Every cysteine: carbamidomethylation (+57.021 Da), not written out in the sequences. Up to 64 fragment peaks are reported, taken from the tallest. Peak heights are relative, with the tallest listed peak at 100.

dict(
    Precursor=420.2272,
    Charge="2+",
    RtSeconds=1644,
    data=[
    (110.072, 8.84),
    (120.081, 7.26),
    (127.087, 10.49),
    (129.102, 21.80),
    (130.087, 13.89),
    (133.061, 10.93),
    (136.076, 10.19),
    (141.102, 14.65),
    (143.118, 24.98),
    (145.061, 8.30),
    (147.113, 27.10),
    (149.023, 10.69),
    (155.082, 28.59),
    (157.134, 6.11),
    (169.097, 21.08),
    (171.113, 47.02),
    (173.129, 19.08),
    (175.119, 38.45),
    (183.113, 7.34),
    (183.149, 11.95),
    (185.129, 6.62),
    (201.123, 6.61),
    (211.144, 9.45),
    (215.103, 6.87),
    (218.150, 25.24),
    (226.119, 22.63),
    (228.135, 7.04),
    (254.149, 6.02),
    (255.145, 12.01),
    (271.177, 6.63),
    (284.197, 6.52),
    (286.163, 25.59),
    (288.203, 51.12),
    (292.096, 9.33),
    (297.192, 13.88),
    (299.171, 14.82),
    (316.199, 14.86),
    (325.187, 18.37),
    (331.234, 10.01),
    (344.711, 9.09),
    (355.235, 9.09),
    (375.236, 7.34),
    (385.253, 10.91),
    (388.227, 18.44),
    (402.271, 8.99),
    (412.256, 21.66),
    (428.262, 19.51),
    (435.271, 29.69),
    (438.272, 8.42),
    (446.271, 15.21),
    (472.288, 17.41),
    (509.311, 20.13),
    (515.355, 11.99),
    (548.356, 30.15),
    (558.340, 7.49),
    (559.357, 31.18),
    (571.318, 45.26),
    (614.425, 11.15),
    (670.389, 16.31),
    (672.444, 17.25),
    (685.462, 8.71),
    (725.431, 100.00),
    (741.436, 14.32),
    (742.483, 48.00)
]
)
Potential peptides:
1. SGM[+15.9949]IFIR [99%]
PTMs: oxidation on M3
Calculated monoisotopic mass: 838.4371 Da
Error: +3.3 ppm
Explained intensity: 17%
Bonds covered: 5 of 6
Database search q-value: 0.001
Organism: Mycobacterium tuberculosis
Measured neutral mass: 838.440 Da
Residues the ladder does not order: S1-G2
Matched peaks:
120.081	immonium F
145.061	b2
175.119	y1
271.177	y2-NH3
288.203	y2
292.096	b3
388.227	prec-CH4SO++
435.271	y3
548.356	y4

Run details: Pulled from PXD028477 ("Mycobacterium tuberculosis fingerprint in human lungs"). Species in the dataset: Homo sapiens and Mycobacterium tuberculosis H37Rv. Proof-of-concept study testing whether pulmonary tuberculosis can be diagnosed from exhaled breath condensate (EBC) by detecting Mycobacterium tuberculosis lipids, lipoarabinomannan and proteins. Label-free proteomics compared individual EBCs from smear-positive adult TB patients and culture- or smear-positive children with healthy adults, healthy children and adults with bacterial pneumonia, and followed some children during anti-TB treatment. Experimental condition: material: exhaled breath condensate; extract: total protein, trypsin digest. The proteins had been digested by trypsin. Acquired on Q Exactive HF-X.